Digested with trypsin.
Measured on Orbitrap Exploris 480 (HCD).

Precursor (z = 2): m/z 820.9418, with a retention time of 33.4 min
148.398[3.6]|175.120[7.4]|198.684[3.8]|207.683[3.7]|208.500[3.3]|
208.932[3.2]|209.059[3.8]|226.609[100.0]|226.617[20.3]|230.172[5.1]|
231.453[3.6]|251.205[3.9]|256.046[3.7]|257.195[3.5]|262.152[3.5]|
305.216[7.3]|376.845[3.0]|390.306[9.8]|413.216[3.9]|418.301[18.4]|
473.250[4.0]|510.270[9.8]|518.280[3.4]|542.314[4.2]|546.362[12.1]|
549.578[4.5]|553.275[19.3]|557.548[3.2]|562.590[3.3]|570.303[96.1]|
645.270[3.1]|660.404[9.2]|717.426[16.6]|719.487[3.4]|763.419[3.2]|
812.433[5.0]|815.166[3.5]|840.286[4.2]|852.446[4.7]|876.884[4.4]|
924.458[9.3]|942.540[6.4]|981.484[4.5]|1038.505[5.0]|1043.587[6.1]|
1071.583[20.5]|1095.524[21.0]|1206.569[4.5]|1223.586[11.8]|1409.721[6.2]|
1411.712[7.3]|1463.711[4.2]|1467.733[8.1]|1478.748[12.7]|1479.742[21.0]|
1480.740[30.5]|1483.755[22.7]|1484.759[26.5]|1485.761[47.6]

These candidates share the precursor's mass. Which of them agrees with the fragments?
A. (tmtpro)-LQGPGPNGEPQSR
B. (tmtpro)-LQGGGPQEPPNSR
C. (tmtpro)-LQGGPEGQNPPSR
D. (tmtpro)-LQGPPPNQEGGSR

Best fit: B
Matches (b and y ions) = 7 for A, 15 for B, 11 for C and 7 for D.

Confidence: 99%
Fragment ions:
m/z 175.12: y1
m/z 262.15: y2
m/z 305.22: tag ion
m/z 390.31: a1
m/z 418.30: b1
m/z 473.25: y4
m/z 546.36: b2
m/z 553.28: y5-NH3
m/z 570.30: y5
m/z 660.40: b4
m/z 717.43: b5
m/z 812.43: prec-NH3^2
m/z 924.46: y8
m/z 942.54: b7
m/z 981.48: y9
m/z 1038.51: y10
m/z 1043.59: a8
m/z 1071.58: b8
m/z 1095.52: y11
m/z 1223.59: y12